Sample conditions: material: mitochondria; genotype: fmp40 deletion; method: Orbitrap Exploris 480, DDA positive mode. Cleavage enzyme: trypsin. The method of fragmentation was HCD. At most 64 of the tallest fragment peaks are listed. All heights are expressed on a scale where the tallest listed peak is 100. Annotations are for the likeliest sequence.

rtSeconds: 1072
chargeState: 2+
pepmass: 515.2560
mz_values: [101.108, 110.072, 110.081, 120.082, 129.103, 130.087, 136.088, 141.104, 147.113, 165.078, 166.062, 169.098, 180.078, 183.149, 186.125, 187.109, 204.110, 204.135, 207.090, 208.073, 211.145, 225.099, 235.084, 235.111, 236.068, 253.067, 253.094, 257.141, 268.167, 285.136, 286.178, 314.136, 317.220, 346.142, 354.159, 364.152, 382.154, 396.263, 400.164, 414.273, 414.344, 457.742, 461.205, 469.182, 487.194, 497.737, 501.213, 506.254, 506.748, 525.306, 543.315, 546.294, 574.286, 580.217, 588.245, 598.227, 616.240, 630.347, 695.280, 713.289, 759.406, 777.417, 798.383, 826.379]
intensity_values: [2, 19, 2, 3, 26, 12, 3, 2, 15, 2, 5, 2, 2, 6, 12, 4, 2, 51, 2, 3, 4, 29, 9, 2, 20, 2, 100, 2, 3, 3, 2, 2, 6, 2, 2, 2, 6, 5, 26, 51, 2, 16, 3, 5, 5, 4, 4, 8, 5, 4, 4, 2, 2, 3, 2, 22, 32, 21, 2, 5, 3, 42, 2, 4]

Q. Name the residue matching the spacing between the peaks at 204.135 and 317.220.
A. Measured gap 113.085 versus residue mass 113.084: a match to leucine or isoleucine (L/I).

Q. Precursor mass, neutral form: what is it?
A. 1028.497 Da. Working: subtract the proton mass 1.00728 from the m/z, then multiply by 2.

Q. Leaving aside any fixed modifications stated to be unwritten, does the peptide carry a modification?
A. The answer is no.

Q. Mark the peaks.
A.
147.113	y1 +K
204.135	y2 +G
317.220	y3 +L
414.273	y4 +P
543.315	y5 +E
630.347	y6 +S
777.417	y7 +F
457.742	y8 2+ +H
253.094	b2 +DH
400.164	b3 +F
487.194	b4 +S
616.240	b5 +E
713.289	b6 +P
826.379	b7 +L
129.103	y1-H2O
130.087	y1-NH3
186.125	y2-H2O
187.109	y2-NH3
396.263	y4-H2O
525.306	y5-H2O
759.406	y7-H2O
235.084	b2-H2O
382.154	b3-H2O
469.182	b4-H2O
598.227	b5-H2O
695.280	b6-H2O
225.099	a2
588.245	a5
798.383	a7
506.254	precursor-H2O 2+
506.748	precursor-NH3 2+
183.149	internal PL-CO
211.145	internal PL
235.111	internal FS
257.141	internal HF-CO
268.167	internal PLG
285.136	internal HF
314.136	internal SEP
346.142	internal FSE-H2O
364.152	internal FSE
461.205	internal FSEP
501.213	internal HFSE
101.108	immonium K
110.072	immonium H
120.082	immonium F

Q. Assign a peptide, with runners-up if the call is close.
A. DHFSEPLGK - high, 99%

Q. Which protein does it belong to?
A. Mitochondrial GTP/GDP carrier protein 1 (GGC1, P38988), residues 58 to 66.

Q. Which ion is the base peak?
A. The annotation at m/z 253.094 is b2, which stands for the first 2 residues (DH), charge 1+.